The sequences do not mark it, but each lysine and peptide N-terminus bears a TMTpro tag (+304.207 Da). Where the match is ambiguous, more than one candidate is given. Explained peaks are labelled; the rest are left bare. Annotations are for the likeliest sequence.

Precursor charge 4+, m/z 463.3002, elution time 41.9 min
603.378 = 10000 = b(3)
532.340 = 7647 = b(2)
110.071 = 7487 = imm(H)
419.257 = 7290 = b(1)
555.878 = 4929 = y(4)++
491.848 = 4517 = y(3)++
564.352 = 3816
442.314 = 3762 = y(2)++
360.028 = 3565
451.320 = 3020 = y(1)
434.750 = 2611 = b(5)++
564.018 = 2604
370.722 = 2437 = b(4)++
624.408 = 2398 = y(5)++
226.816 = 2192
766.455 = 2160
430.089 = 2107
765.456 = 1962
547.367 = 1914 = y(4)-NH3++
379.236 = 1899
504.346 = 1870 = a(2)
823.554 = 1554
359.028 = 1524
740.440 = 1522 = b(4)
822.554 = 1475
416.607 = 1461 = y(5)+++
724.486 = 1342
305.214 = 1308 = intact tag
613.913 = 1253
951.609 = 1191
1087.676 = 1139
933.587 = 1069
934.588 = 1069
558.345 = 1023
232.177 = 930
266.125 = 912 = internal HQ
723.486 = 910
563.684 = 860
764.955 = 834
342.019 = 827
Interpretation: NIAHQVKK [0.99]
Molecular formula: C65[13C]21H147N17[15N]6O20; Intensity explained: 64%; Cleavages seen: 7 of 7; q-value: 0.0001; Observed mass: 1849.172 Da

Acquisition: Peptides were generated by digestion with trypsin. Recorded on Orbitrap Fusion Lumos.